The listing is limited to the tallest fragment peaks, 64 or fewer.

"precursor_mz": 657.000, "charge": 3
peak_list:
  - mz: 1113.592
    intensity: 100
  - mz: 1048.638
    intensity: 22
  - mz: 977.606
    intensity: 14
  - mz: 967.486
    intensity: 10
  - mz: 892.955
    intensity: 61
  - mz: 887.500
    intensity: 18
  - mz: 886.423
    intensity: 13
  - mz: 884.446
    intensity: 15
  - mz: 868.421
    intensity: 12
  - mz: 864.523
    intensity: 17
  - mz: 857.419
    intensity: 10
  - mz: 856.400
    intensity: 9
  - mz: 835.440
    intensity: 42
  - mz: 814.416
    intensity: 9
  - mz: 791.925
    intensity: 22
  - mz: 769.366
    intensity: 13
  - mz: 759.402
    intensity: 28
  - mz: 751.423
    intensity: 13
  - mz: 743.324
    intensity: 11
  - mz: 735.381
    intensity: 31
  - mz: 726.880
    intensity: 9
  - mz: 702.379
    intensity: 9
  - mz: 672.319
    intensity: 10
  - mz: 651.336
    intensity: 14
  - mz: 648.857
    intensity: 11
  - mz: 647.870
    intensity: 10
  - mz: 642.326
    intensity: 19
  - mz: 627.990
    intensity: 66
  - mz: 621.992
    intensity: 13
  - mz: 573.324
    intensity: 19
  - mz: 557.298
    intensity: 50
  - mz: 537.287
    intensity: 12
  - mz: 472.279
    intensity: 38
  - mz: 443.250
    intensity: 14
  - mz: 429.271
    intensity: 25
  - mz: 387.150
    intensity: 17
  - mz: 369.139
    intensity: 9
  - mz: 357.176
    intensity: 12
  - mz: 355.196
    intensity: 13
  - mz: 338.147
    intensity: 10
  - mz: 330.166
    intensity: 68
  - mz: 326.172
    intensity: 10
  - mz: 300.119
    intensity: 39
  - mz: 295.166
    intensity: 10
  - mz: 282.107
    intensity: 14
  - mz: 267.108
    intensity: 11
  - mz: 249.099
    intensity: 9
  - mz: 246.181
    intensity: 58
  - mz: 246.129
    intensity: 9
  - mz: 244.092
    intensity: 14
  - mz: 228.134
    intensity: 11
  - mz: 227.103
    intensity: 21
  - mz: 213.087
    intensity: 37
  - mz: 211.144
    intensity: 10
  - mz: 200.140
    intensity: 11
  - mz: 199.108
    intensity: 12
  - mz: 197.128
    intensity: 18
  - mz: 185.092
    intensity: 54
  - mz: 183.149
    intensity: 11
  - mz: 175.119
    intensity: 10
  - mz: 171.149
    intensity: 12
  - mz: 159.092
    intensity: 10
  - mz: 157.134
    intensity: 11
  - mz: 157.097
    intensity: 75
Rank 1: SPDSLENIPEKWTPEVK 0.99
PTMs: none | Formula: C88H137N21O30 | Explained intensity: 74% | Observed mass: 1967.978 Da | Termini: one end was not made by the enzyme | Order not fixed by the main ion series: E6-N7, P9-E10, P14-E15, V16-K17
Labelled peaks:
- y2 +VK, 246.181
- y4 +PE, 472.279
- y5 +T, 573.324
- y6 +W, 759.402
- y7 +K, 887.500
- y9 +PE, 1113.592
- y9++, 557.298
- y12++ +ENI, 735.381
- y13++ +L, 791.925
- y14++ +S, 835.440
- y15++ +D, 892.955
- y16+++ +P, 627.990
- b2 +SP, 185.092
- b3 +D, 300.119
- b4 +S, 387.150
- b7 +LEN, 743.324
- b8 +I, 856.400
- y15-NH3++, 884.446
- b3-H2O, 282.107
- b4-H2O, 369.139
- a2, 157.097
- int. IP-CO, 183.149
- int. TP, 199.108
- int. NI-CO, 200.140
- int. IP, 211.144
- int. PD, 213.087
- int. PE, 227.103
- int. NI, 228.134
- int. EN, 244.092
- int. PEV, 326.172
- int. SLE, 330.166
- int. PEK, 355.196
- int. LEN, 357.176
- int. PEKWT, 642.326
- imm(W), 159.092

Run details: The sample analysed here came from Cricetulus griseus. Protein digestion was performed with trypsin. Spectra were acquired by HCD fragmentation; the instrument was Orbitrap Eclipse.